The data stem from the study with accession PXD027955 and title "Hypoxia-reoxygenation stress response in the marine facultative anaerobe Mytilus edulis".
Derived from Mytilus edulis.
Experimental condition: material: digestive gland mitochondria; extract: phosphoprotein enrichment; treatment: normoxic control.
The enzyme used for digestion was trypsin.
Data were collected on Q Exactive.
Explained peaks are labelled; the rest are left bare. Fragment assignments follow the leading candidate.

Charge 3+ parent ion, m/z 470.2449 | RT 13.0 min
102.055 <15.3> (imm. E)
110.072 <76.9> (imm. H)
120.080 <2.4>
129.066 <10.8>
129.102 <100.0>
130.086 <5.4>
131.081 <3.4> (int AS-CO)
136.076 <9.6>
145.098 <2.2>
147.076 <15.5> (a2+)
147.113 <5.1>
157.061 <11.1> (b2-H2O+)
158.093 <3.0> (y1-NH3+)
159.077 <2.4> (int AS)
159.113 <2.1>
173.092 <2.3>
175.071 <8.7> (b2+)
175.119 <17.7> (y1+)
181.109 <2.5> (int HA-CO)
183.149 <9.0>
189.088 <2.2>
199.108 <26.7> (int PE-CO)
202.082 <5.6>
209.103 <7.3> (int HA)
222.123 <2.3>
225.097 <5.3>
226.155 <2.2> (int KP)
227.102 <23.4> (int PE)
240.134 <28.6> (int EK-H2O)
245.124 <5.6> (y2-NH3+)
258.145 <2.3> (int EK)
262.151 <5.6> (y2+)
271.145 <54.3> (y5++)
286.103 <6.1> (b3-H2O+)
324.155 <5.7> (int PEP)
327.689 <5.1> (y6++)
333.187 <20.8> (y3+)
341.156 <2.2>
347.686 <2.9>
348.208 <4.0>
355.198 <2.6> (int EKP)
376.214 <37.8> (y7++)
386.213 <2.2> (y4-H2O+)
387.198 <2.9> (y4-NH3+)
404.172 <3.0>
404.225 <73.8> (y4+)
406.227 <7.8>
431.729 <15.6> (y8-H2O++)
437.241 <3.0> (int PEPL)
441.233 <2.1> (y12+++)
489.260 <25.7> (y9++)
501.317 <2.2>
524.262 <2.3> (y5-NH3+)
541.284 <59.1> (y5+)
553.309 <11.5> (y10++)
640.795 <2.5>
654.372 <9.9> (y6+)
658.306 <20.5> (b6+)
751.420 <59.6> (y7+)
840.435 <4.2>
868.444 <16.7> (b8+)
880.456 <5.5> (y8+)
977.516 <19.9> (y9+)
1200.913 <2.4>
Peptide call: SSEKPEPLHAASR
ID confidence: 99%
Lower-ranked matches: n/a
Error: +1.6 ppm | Bond coverage: 12 of 12 | Measured neutral mass: 1407.713 Da